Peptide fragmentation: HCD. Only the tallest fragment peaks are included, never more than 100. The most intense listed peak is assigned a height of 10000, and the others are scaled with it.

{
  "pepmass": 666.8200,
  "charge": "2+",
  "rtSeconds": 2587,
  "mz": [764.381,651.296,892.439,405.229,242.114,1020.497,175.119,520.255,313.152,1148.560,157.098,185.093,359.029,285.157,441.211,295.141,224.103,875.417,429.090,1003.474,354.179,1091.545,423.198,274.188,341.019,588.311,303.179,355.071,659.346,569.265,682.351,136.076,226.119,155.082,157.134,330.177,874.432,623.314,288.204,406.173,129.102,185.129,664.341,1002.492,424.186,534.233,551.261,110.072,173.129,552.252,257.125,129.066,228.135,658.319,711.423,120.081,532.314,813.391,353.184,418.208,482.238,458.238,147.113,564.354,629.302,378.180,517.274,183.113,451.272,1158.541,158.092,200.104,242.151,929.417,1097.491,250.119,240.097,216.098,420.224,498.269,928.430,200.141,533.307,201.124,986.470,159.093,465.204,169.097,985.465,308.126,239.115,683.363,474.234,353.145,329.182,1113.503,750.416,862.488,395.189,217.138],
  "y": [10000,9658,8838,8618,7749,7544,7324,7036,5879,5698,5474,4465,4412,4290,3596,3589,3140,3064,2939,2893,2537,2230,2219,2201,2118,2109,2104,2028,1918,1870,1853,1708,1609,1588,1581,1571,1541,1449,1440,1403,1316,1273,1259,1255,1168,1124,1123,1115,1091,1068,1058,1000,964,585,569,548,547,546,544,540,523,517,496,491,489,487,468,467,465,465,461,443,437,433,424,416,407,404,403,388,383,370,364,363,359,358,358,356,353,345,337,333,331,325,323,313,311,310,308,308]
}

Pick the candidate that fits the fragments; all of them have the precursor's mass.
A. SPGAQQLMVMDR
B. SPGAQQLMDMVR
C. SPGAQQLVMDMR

B, sequence SPGAQQLMDMVR. Matching the b and y ions to the spectrum gives 17 for A, 20 for B and 15 for C.

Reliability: 0.90
Labelled peaks: internal GA 129.07; internal PG 155.08; a2 157.10; y1-NH3 158.09; y1 175.12; b2 185.09; internal AQ 200.10; b3-H2O 224.10; internal PGA 226.12; b3 242.11; internal QL 242.15; internal QQ 257.13; y2 274.19; a4 285.16; b4-H2O 295.14; b4 313.15; internal PGAQ 354.18; y3 405.23; b5-H2O 423.20; b5-NH3 424.19; b5 441.21; internal PGAQQ 482.24; y4 520.26; b6-H2O 551.26; b6 569.27; y11 2+ 623.31; y5 651.30; precursor-NH3 2+ 658.32; b7-H2O 664.34; b7 682.35; y6 764.38; b8 813.39; y7-H2O 874.43; y7-NH3 875.42; y7 892.44; b9 928.43; y8-H2O 1002.49; y8-NH3 1003.47; y8 1020.50; y9 1091.55; y10 1148.56; b11 1158.54